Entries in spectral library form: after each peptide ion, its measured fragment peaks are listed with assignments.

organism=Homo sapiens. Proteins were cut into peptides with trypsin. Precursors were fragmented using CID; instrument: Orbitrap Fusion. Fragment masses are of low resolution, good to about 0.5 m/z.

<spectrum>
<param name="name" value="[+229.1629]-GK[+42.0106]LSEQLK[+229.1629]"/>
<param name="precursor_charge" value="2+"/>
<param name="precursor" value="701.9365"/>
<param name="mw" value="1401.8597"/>
<moz>230.09 376.26 457.30 489.16 493.96 513.92 563.21 570.26 600.23 602.03 617.27 624.09 657.38 664.25 666.20 669.85 676.37 679.93 681.28 684.03 685.21 687.02 689.21 690.22 693.04 727.23 746.28 786.35 833.49 914.48 946.44 1027.61 1045.56 1116.61 1173.67 1244.67 1245.67 1246.71 1247.72 1248.78</moz>
<i>0.25 0.42 0.44 0.23 0.15 0.17 0.17 0.33 0.13 0.10 0.46 0.11 0.19 0.11 0.12 0.33 0.17 0.29 0.17 0.54 0.16 0.23 0.17 0.12 1.00 0.14 0.11 0.39 0.58 0.30 0.28 0.38 0.12 0.14 0.37 0.33 0.86 0.17 0.39 0.56</i>
<assignment>"" "y1" "b2" "" "" "" "" "b3" "" "" "y3" "" "b4" "" "" "" "" "" "" "" "" "" "" "" "precursor-H2O++" "" "" "b5" "y5" "b6" "y6" "b7" "" "y7" "" "" "" "" "" ""</assignment>
</spectrum>
Match probability: 0.99

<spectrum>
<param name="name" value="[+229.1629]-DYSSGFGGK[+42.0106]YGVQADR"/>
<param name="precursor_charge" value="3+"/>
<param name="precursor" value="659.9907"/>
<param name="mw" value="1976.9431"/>
<moz>361.10 489.25 490.21 509.45 547.22 557.34 576.47 577.13 580.43 583.74 586.09 588.25 589.88 596.35 616.37 621.79 627.56 633.34 639.26 642.25 644.05 645.23 646.36 648.24 651.20 652.61 653.53 654.52 696.04 739.27 745.57 758.34 759.30 808.37 809.57 844.64 845.42 886.38 1017.59 1170.59</moz>
<i>0.05 0.15 0.04 0.04 0.05 0.03 0.05 0.07 0.04 0.06 0.50 0.06 0.04 0.04 0.04 0.06 0.07 0.04 1.00 0.17 0.04 0.33 0.12 0.08 0.07 0.04 0.05 0.06 0.16 0.03 0.20 0.04 0.03 0.17 0.09 0.05 0.13 0.06 0.08 0.04</i>
<assignment>"y3" "y4" "" "" "" "" "" "" "" "" "b9++" "y5" "" "" "" "" "" "" "" "" "" "y6" "y6 13C" "" "" "" "" "" "b11++" "b5" "b12++" "" "" "y7" "" "" "" "b6" "" "b9"</assignment>
</spectrum>
Match probability: 0.99